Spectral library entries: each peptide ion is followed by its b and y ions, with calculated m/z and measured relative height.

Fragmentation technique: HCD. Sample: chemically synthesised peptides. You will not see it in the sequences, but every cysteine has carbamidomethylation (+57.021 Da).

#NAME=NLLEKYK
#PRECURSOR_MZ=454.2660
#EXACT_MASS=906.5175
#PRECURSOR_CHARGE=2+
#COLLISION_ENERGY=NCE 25
m/z intensità assegnazione
147.113 78 y1
228.134 460 b2
310.176 95 y2
340.703 39 y5 2+
341.218 121 b3
397.245 215 y6 2+
438.271 107 y3
470.261 28 b4
567.314 318 y4
598.356 7 b5
680.398 1000 y5
761.419 26 b6
793.482 58 y6

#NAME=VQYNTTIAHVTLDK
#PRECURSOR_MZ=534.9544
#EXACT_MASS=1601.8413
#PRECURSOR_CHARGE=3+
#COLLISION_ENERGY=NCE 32
m/z intensità assegnazione
147.113 274 y1
228.134 1000 b2
262.140 315 y2
356.703 126 y6 2+
375.224 125 y3
391.198 60 b3
392.222 112 y7 2+
448.764 128 y8 2+
476.271 376 y4
499.287 212 y9 2+
505.241 7 b4
514.762 5 b9 2+
549.811 391 y10 2+
575.340 238 y5
606.288 16 b5
606.833 425 y11 2+
614.820 6 b11 2+
688.364 858 y12 2+
707.336 6 b6
712.399 398 y6
752.394 73 y13 2+
783.436 700 y7
891.457 4 b8
896.520 347 y8
997.568 336 y9
1028.516 6 b9
1098.615 267 y10
1212.658 103 y11

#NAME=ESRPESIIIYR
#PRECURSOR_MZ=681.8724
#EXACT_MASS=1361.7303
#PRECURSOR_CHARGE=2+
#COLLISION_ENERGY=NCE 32
m/z intensità assegnazione
175.119 267 y1
217.082 14 b2
338.182 47 y2
373.183 188 b3
451.266 46 y3
456.743 18 b8 2+
495.785 102 y8 2+
564.350 63 y4
573.835 32 y9 2+
599.278 51 b5
617.351 1000 y10 2+
677.434 36 y5
686.310 27 b6
764.466 164 y6
799.394 107 b7
893.509 51 y7
912.479 192 b8
990.562 587 y8
1025.563 154 b9
1188.626 100 b10

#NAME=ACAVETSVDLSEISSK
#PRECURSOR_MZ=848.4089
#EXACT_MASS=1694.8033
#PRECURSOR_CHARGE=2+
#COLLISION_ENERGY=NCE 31
m/z intensità assegnazione
147.113 299 y1
232.075 476 b2
303.112 1000 b3
321.177 149 y3
402.181 146 b4
434.261 99 y4
650.336 101 y6
763.420 85 y7
878.447 307 y8
977.515 136 y9
1064.547 356 y10
1165.595 673 y11
1294.637 709 y12
1393.706 115 y13
1464.743 94 y14

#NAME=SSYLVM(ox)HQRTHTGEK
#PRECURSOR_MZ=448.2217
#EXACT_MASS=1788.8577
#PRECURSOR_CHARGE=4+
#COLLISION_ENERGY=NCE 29
m/z intensità assegnazione
147.113 244 y1
175.071 407 b2
276.155 39 y2
333.177 92 y3
338.135 37 b3
414.200 121 y10 3+
414.720 56 y7 2+
434.225 122 y4
447.223 301 y11 3+
478.749 115 y8 2+
484.917 806 y12 3+
539.272 857 y13 3+
547.279 376 y9 2+
568.283 557 y14 3+
620.796 518 y10 2+
670.330 1000 y11 2+
672.331 37 y6
726.872 528 y12 2+
828.432 35 y7
1093.550 31 y9

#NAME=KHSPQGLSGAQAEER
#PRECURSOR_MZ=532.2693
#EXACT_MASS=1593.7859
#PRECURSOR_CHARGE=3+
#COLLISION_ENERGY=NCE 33
m/z intensità assegnazione
175.119 154 y1
266.161 171 b2
304.162 300 y2
316.654 125 y5 2+
353.193 132 b3
374.709 314 b7 2+
418.225 172 b8 2+
424.199 147 y8 2+
433.204 228 y3
446.735 241 b9 2+
482.254 186 b10 2+
504.241 893 y4
546.283 155 b11 2+
578.305 98 b5
621.807 139 y12 2+
632.300 680 y5
635.326 228 b6
665.323 70 y13 2+
703.337 251 y6
748.410 186 b7
760.358 685 y7
835.442 111 b8
847.390 1000 y8
892.464 84 b9
963.501 76 b10
1017.496 121 y10

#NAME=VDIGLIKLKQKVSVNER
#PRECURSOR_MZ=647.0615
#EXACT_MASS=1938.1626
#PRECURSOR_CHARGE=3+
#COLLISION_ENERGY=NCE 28
m/z intensità assegnazione
175.119 651 y1
215.103 266 b2
385.208 131 b4
517.273 96 y4
604.305 479 y5
618.906 174 b11 2+
664.904 407 y11 2+
668.440 148 b12 2+
703.373 506 y6
721.446 814 y12 2+
777.988 241 y13 2+
806.499 1000 y14 2+
831.468 179 y7
863.041 561 y15 2+
920.554 448 y16 2+
1087.622 150 y9

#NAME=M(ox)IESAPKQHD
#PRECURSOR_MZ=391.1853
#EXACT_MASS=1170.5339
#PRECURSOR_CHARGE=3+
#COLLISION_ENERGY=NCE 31
m/z intensità assegnazione
134.045 186 y1
261.127 47 b2
264.132 13 y4 2+
271.104 569 y2
312.659 1000 y5 2+
348.177 153 y6 2+
390.169 15 b3
391.693 191 y7 2+
399.162 200 y3
451.226 107 b8 2+
456.215 192 y8 2+
477.201 11 b4
512.757 18 y9 2+
527.257 338 y4
624.310 875 y5
695.347 111 y6
782.379 115 y7
901.445 29 b8
911.422 44 y8

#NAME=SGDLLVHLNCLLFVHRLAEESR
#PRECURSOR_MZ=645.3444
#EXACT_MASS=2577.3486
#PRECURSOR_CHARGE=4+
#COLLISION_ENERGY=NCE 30
m/z intensità assegnazione
145.061 369 b2
175.119 126 y1
260.088 665 b3
262.151 141 y2
373.172 200 b4
415.223 62 y10 3+
452.918 70 y11 3+
475.259 47 b9 2+
486.256 82 b5
499.262 179 y8 2+
548.797 254 y9 2+
555.274 168 b10 2+
611.816 68 b11 2+
622.331 1000 y10 2+
665.351 761 y16 3+
678.873 871 y11 2+
698.374 604 y17 3+
704.357 57 y6
722.383 73 b7
735.415 263 y12 2+
736.069 676 y18 3+
773.763 548 y19 3+
812.106 528 y20 3+
815.430 174 y13 2+
831.113 300 y21 3+
835.467 51 b8
872.452 284 y14 2+
928.994 262 y15 2+
997.517 232 y8
997.523 232 y16 2+
1047.057 61 y17 2+
1109.541 80 b10
1222.625 80 b11

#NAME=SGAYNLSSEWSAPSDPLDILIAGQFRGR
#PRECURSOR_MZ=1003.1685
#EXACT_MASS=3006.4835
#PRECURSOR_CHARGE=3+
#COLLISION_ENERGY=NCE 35
m/z intensità assegnazione
145.061 39 b2
175.119 48 y1
216.098 75 b3
232.140 24 y2
379.161 19 b4
396.217 25 y7 2+
452.759 18 y8 2+
493.204 24 b5
509.301 23 y9 2+
565.843 166 y10 2+
606.288 51 b6
623.357 20 y11 2+
679.899 10 y12 2+
693.320 11 b7
720.390 34 y6
728.425 1000 y13 2+
785.939 17 y14 2+
791.427 28 y7
829.455 13 y15 2+
877.981 186 y16 2+
904.511 31 y8
913.500 63 y17 2+
957.016 142 y18 2+
1017.595 19 y9
1050.055 111 y19 2+
1114.577 38 y20 2+
1130.679 61 y10
1158.093 69 y21 2+
1201.609 133 y22 2+
1258.151 31 y23 2+
1315.172 23 y24 2+
1455.843 43 y13

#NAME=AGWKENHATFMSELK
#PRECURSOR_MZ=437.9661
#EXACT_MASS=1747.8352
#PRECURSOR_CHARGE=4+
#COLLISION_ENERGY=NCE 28
m/z intensità assegnazione
129.066 68 b2
147.113 371 y1
238.639 45 y4 2+
260.197 517 y2
304.160 17 y5 2+
315.145 62 b3
332.495 16 b9 3+
389.239 101 y3
412.196 298 b7 2+
425.198 59 b11 3+
447.714 281 b8 2+
454.208 56 b12 3+
476.271 1000 y4
498.238 499 b9 2+
571.773 307 b10 2+
572.283 249 b5
607.312 189 y5
637.293 33 b11 2+
686.326 21 b6
754.380 15 y6
823.385 60 b7
995.469 11 b9

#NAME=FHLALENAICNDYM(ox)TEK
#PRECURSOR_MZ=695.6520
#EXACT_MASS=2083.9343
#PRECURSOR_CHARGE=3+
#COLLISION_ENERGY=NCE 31
m/z intensità assegnazione
147.113 66 y1
276.155 37 y2
285.135 212 b2
356.195 53 b6 2+
377.203 122 y3
398.219 190 b3
413.216 124 b7 2+
448.735 123 b8 2+
469.256 187 b4
524.238 104 y4
538.705 101 y8 2+
582.340 217 b5
687.302 189 y5
711.382 288 b6
802.329 127 y6
825.425 503 b7
896.462 1000 b8
916.372 286 y7
1009.547 135 b9
1076.402 758 y8
1189.486 87 y9